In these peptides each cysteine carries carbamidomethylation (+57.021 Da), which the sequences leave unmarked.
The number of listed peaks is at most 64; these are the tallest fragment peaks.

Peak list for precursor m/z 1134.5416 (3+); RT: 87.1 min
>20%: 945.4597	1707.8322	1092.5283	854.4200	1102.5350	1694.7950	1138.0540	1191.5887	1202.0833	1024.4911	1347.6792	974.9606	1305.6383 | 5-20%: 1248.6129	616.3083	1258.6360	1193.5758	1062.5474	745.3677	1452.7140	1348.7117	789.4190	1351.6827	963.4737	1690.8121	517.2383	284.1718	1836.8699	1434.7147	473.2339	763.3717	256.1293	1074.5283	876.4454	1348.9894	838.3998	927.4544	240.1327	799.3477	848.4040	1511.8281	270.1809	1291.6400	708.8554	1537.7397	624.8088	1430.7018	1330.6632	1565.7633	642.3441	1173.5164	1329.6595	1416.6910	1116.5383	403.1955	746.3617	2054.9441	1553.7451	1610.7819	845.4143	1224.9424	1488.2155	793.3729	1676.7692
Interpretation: GLVEKDFSSVEGVSMEPGTFNVFPCYQLHK
Certainty: 99%
Molecular formula: C153H229N37O47S2 | Calculated monoisotopic mass: 3400.6108 Da | Mass error: -2.3 ppm | Intensity explained: 65% | Taxon: Homo sapiens
Explained peaks: 945.46 [y7], 1707.83 [y14], 1092.53 [y8], 854.42 [y14^2+], 1694.80 [b16], 1191.59 [b11], 1347.68 [b13], 1305.64 [y10], 1248.61 [b12], 616.31 [int. PGTFNV], 1062.55 [b10], 1452.71 [y11], 789.42 [b7], 963.47 [b9], 1690.81 [y14-NH3], 517.24 [int. PGTFN], 284.17 [y2], 1836.87 [y15], 1434.71 [b14], 473.23 [y7^2+], 256.13 [int. PGT], 876.45 [b8], 848.40 [y6], 270.18 [b3], 708.86 [b14-H2O^2+], 624.81 [b12^2+], 1330.66 [b13-NH3], 1565.76 [b15], 642.34 [b6], 1329.66 [b13-H2O], 1416.69 [b14-H2O], 403.20 [int. PGTF], 2054.94 [y17], 1553.75 [y12], 1610.78 [y13], 845.41 [y14-H2O^2+], 1676.77 [b16-H2O]

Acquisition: Species of origin: Homo sapiens. Sample conditions: material: lung tissue; clinical group: adjacent non-malignant lung tissue; method: nanoLC-MS/MS, Q Exactive Plus, data-dependent, label-free. Ions fragmented via HCD.